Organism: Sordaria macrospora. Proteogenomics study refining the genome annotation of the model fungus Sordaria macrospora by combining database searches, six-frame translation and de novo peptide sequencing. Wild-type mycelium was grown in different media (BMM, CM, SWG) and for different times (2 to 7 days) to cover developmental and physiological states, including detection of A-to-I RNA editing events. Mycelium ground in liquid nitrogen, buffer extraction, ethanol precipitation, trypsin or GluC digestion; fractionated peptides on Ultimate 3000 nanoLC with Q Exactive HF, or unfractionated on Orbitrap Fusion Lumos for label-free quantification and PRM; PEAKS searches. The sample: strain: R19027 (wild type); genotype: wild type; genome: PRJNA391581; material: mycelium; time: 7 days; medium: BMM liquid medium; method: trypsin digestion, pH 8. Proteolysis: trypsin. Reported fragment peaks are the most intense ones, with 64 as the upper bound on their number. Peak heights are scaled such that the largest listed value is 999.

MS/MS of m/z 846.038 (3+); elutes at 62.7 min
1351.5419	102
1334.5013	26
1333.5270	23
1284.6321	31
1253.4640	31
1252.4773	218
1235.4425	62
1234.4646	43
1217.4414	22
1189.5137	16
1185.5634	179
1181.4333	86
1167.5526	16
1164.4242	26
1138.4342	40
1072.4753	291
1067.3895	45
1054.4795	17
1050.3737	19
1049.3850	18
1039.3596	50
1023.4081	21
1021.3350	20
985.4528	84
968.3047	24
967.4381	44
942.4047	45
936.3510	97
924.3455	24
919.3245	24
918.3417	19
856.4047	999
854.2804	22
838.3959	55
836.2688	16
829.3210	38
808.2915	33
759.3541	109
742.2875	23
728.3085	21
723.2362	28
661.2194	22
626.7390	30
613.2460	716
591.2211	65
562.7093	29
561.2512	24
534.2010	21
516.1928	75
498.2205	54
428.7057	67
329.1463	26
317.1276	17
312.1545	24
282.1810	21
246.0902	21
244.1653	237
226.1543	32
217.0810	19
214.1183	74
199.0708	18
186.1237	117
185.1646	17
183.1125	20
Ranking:
1. NVDN[+0.9840]GC[+57.0215]FQMGGAVLSEPPTSDDPK (confidence 98%)
PTMs: deamidation on N4 and carbamidomethylation on C6; Calculated monoisotopic mass: 2535.0894 Da; Protein match: YCII-related domain-containing protein (SMACR_05525, A0A8S8ZXJ2); Species: Sordaria macrospora; Measured neutral mass: 2535.092 Da; Residues whose order the peaks leave open: N1-V2, N4-C6, P18-T19, S20-D22, P23-K24
Assignments: y2 at 244.17; y5 at 561.25; y7 at 759.35; y8 at 856.40; y8++ at 428.71; y9 at 985.45; y10 at 1072.48; y11 at 1185.56; y12 at 1284.63; b2 at 214.12; b3 at 329.15; b6 at 661.22; b7 at 808.29; b8 at 936.35; b9 at 1067.39; b11 at 1181.43; b12 at 1252.48; b13 at 1351.54; y2-H2O at 226.15; y8-H2O at 838.40; y9-H2O at 967.44; y11-H2O at 1167.55; b8-H2O at 918.34; b8-NH3 at 919.32; b9-H2O at 1049.39; b9-NH3 at 1050.37; b12-H2O at 1234.46; b12-NH3 at 1235.44; b13-H2O at 1333.53; b13-NH3 at 1334.50; a2 at 186.12; int(SE-H2O) at 199.07; int(SE) at 217.08; int(MGG) at 246.09; int(QMG) at 317.13; int(PPTSD) at 498.22; int(PTSDD) at 516.19; int(PPTSDD) at 613.25